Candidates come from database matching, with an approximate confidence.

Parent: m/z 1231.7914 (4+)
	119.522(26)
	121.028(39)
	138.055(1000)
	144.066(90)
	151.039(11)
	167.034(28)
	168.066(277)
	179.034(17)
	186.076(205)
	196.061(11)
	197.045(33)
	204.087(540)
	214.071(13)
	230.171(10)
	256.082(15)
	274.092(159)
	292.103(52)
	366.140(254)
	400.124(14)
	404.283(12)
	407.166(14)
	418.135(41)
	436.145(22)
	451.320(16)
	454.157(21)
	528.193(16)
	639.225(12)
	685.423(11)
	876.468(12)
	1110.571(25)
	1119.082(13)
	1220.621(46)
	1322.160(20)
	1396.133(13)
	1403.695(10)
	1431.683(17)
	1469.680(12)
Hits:
  (+304.21)-VDLEDFEN(+2684.97)NTAYAK(+304.21) with an M+2 precursor (prob. 0.90)
Modifications: a TMTpro tag on the N-terminus, an N-glycan of composition HexNAc7Hex6NeuAc1 on N8 and a TMTpro tag on K14
Calculated mass: 4921.1188 Da
Matched intensity: 87%
Backbone bonds with an ion: 4 of 13
Protein match: Microfibril-associated glycoprotein 4 (MFAP4, P55083)
Species: Homo sapiens
Measured neutral mass: 4923.136 Da (M+2 peak)
Order not fixed by the main ion series: D2-D5, F6-A11, Y12-A13
Fragment assignments:
- 138.055: ox HexNAc fragment
- 144.066: ox HexNAc fragment
- 168.066: ox HexNAc-2H2O
- 186.076: ox HexNAc-H2O
- 204.087: ox HexNAc
- 274.092: ox NeuAc-H2O
- 292.103: ox NeuAc
- 366.140: ox HexHexNAc
- 404.283: b1+
- 451.320: y1+
- 528.193: ox Hex2HexNAc
- 685.423: y3+
- 876.468: b5+
- 1119.082: Y0++
- 1220.621: Y1++
- 1322.160: Y2++

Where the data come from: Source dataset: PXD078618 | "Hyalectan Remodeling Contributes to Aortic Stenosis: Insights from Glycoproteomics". The sample was sourced from Homo sapiens. Recorded for this sample: material: aortic valve leaflet; extract: guanidine HCl extract, glycopeptide enriched (HILIC-Z); multiplexed groups: control valve, noncalcified and calcified regions of diseased valve, pooled reference. Peptides were produced with trypsin as the protease. Run on Orbitrap Ascend, fragmented with HCD.